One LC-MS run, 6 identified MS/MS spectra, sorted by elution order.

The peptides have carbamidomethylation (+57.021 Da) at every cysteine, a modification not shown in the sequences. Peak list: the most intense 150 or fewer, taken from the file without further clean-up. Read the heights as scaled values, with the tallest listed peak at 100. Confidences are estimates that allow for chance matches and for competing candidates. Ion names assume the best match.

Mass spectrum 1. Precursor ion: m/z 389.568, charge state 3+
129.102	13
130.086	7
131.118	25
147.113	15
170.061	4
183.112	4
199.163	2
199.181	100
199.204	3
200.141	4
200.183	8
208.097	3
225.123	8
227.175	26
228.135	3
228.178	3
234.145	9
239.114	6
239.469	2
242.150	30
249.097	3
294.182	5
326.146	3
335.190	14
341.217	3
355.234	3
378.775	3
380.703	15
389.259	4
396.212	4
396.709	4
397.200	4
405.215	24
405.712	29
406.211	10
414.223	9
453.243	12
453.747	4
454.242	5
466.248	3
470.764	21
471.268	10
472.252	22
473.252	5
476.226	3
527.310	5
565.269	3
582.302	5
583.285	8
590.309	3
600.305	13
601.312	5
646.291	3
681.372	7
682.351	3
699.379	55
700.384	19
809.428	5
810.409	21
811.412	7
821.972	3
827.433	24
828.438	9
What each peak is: 147.113 = y1 +K, 234.145 = y2 +S, 335.190 = y3 +T, 472.252 = y4 +H, 600.305 = y5 +Q, 699.379 = y6 +V, 827.433 = y7 +Q, 414.223 = y7(2+), 470.764 = y8(2+) +L, 527.310 = y9(2+) +L, 227.175 = b2 +LL, 129.102 = y1-H2O, 130.086 = y1-NH3, 454.242 = y4-H2O, 582.302 = y5-H2O, 583.285 = y5-NH3, 681.372 = y6-H2O, 682.351 = y6-NH3, 809.428 = y7-H2O, 810.409 = y7-NH3, 405.215 = y7-H2O(2+), 405.712 = y7-NH3(2+), 199.181 = a2, 200.141 = internal QV-CO, 228.135 = internal QV, 239.114 = internal HT, 242.150 = internal LQ, 326.146 = internal HTS, 341.217 = internal LQV, 355.234 = internal LLQ, 200.183 = a2 M+1, 228.178 = b2 M+1, 406.211 = y7-NH3(2+) M+1, 471.268 = y8(2+) M+1, 473.252 = y4 M+1, 601.312 = y5 M+1, 700.384 = y6 M+1, 811.412 = y7-NH3 M+1, 828.438 = y7 M+1
Possible sequences:
1) LLLQVQHTSK [99%]
Calculated mass: 1165.6819 Da; Residues the ladder does not order: none

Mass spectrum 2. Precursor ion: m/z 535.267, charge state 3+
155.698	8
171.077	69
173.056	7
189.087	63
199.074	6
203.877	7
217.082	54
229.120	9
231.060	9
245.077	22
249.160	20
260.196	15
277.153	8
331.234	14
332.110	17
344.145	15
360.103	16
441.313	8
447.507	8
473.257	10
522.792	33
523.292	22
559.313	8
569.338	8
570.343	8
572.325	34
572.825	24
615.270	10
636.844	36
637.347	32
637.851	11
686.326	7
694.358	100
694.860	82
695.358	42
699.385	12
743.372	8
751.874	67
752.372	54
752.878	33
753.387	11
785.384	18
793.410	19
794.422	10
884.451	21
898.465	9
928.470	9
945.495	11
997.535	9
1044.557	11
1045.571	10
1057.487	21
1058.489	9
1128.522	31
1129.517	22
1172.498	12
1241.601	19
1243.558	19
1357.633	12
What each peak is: 260.196 = y2 +IK, 331.234 = y3 +A, 945.495 = y8, 473.257 = y8(2+), 1044.557 = y9 +V, 522.792 = y9(2+), 572.325 = y10(2+) +V, 636.844 = y11(2+) +E, 694.358 = y12(2+) +D, 751.874 = y13(2+) +D, 217.082 = b2 +TD, 332.110 = b3 +D, 928.470 = y8-NH3, 743.372 = y13-NH3(2+), 199.074 = b2-H2O, 189.087 = a2, 229.120 = internal EV, 231.060 = internal DD, 245.077 = internal DE, 344.145 = internal DEV, 360.103 = internal DDE, 523.292 = y9(2+) M+1, 572.825 = y10(2+) M+1, 637.347 = y11(2+) M+1, 637.851 = y11(2+) M+2, 694.860 = y12(2+) M+1, 695.358 = y12(2+) M+2, 752.372 = y13(2+) M+1, 752.878 = y13(2+) M+2
Possible sequences:
1) TDDEVVAREEEAIK [99%]
Calculated mass: 1602.7737 Da; Residues the ladder does not order: A7-E11, I13-K14

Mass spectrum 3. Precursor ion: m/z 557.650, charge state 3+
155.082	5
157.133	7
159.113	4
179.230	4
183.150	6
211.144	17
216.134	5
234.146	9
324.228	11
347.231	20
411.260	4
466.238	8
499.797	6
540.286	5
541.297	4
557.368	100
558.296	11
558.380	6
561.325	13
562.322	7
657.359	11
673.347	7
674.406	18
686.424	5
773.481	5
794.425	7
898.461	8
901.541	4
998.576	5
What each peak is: 561.325 = y5, 674.406 = y6 +L, 773.481 = y7 +V, 901.541 = y9 +GA, 998.576 = y10 +P, 499.797 = y10(2+), 216.134 = b2 +SK, 673.347 = b6, 898.461 = b9 +PGA
Possible sequences:
1) SKLDTQPGAVLATELK [90%]
Calculated mass: 1669.9251 Da; Residues the ladder does not order: S1-K2, L3-Q6, G8-A9, A12-K16

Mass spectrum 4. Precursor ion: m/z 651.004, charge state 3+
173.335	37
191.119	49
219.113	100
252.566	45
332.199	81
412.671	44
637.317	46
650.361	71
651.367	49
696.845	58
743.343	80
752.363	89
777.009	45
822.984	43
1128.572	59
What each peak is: 1128.572 = y10, 696.845 = y12(2+) +TY, 219.113 = b2 +FA, 332.199 = b3 +I, 637.317 = y11-H2O(2+), 752.363 = y13-NH3(2+), 191.119 = a2
Possible sequences:
1) FAIVQTYGDTTHTLVER [90%]
Calculated mass: 1949.9847 Da; Residues the ladder does not order: F1-A2, V4-Q5, T6-Y7, G8-R17

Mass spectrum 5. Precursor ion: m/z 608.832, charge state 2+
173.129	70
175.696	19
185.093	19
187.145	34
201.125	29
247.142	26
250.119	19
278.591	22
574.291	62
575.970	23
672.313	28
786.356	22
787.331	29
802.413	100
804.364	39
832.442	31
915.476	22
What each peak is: 574.291 = y5, 802.413 = y7 +DI, 915.476 = y8 +I, 201.125 = b2 +SL, 173.129 = a2
Possible sequences:
1) SLTIDIGNEVR [90%]
Calculated mass: 1215.6459 Da; Residues the ladder does not order: S1-L2, D5-I6, G7-R11

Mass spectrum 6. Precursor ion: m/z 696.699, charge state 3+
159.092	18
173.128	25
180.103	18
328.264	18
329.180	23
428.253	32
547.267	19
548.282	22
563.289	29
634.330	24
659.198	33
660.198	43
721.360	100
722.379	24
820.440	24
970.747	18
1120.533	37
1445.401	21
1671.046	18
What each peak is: 563.289 = y4, 634.330 = y5 +A, 721.360 = y6 +S, 820.440 = y7 +V, 1120.533 = y11, 329.180 = b3 +SLQ, 428.253 = b4 +V, 180.103 = y3-H2O(2+), 173.128 = a2, 159.092 = imm W
Possible sequences:
1) SLQVLINAEGGDAVSAWTTR [90%]
Calculated mass: 2087.0647 Da; Residues the ladder does not order: S1-Q3, L5-E9, G10-A13, W17-R20

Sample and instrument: Species in the dataset: Ramazzottius varieornatus and Hypsibius exemplaris. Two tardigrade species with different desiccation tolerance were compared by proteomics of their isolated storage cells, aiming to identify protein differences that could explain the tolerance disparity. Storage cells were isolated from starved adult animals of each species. Conditions of this sample: material: storage cells; treatment: starved 48 h. Digestion protease: trypsin. Run on Orbitrap Exploris 480, fragmented with HCD.